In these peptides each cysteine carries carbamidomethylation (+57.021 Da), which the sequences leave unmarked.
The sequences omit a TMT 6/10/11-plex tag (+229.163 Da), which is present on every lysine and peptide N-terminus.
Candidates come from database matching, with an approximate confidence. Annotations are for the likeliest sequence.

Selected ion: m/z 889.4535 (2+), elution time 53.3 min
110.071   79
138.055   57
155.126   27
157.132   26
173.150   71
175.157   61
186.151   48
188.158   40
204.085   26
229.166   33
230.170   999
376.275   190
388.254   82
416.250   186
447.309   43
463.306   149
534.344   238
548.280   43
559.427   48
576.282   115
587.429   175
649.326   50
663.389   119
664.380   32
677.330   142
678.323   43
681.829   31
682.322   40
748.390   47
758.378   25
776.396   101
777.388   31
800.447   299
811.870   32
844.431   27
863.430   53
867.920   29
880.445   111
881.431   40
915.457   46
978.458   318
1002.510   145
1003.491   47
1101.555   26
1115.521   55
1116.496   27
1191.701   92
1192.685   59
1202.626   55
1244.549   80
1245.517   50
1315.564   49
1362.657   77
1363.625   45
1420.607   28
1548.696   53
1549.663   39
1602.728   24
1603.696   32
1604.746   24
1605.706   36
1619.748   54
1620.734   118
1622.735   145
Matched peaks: 376.275 = y1 | 463.306 = y2 | 534.344 = y3 | 663.389 = y4 | 800.447 = y5 | 1002.510 = y7 | 1202.626 = y9 | 1362.657 = y10 | 681.829 = y10++ | 416.250 = b1 | 576.282 = b2 | 677.330 = b3 | 776.396 = b4 | 863.430 = b5 | 978.458 = b6 | 1115.521 = b7 | 1244.549 = b8 | 758.378 = b4-H2O | 388.254 = a1 | 548.280 = a2 | 649.326 = a3 | 880.445 = p-H2O++ | 110.071 = imm H | 230.170 = intact tag
Assignment: WCTVSN(+0.98)HEASK (prob. 0.99)
Modifications: deamidation on N6
Formula: C71[13C]8H122N18[15N]2O24S
Monoisotopic mass: 1776.8871 Da
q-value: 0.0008
Neutral mass: 1776.892 Da
Order taken from the database: none

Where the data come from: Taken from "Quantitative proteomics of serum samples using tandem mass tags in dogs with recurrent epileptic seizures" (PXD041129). The sample was prepared from Canis lupus. Experimental condition: material: serum. Digestion protease: trypsin. MS/MS acquired on Q Exactive.